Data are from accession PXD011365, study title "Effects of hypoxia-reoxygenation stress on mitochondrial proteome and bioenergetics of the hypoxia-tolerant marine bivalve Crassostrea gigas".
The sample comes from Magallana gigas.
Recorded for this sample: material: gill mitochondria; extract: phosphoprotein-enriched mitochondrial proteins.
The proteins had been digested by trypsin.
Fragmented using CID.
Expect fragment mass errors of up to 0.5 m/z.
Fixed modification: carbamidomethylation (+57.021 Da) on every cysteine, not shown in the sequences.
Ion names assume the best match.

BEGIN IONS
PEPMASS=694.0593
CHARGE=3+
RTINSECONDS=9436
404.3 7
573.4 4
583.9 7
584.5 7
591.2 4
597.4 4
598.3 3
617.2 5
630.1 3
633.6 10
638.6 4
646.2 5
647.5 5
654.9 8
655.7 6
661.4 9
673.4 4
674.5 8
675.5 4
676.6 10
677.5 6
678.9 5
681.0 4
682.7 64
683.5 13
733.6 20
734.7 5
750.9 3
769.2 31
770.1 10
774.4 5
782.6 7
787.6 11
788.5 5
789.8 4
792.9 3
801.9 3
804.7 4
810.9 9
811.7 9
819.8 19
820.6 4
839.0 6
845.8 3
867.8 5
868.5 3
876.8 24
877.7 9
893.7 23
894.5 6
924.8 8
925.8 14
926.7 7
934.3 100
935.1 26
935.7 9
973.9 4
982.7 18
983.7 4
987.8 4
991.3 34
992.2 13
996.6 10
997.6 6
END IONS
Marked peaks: y5 at 573.4; y10 2+ at 583.9; y11 2+ at 633.6; y18 3+ at 661.4; y6 at 674.5; y6 M+1 at 675.5; y13 2+ at 733.6; y14 2+ at 769.2; y7 at 787.6; y7 M+1 at 788.5; y15 2+ at 819.8; y16 2+ at 876.8; y17 2+ at 934.3; y18 2+ at 991.3
Candidates: {"VNDNTASLVHELLTTVLIK": "high"}
Cleavages seen: 11 of 18
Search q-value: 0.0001
Protein: DZIP3-like HEPN domain-containing protein (A0A8W8JTI0)